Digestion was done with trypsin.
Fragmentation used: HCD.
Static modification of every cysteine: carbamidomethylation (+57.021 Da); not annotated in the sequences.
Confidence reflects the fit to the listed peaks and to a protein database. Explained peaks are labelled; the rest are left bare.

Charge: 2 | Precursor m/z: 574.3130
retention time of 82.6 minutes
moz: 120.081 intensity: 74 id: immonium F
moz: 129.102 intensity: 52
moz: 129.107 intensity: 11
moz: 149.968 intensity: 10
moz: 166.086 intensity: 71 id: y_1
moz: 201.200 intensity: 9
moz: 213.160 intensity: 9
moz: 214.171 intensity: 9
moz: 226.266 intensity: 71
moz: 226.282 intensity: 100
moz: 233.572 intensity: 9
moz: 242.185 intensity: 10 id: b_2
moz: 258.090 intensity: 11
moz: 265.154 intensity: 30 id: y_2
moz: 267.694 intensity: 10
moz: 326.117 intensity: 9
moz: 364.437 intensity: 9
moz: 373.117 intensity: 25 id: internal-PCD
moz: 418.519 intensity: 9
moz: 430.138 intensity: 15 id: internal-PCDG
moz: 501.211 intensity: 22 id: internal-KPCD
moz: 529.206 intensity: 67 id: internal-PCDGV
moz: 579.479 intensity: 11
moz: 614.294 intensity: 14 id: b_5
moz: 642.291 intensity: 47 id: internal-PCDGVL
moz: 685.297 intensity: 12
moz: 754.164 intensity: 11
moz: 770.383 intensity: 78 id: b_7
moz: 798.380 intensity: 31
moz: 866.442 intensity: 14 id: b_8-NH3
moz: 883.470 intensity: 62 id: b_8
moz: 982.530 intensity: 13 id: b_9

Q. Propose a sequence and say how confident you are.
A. IKPCDGVLVF
ID confidence: 99%
Other possibilities: none found

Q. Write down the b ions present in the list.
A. b2, b5, b7, b8 and b9.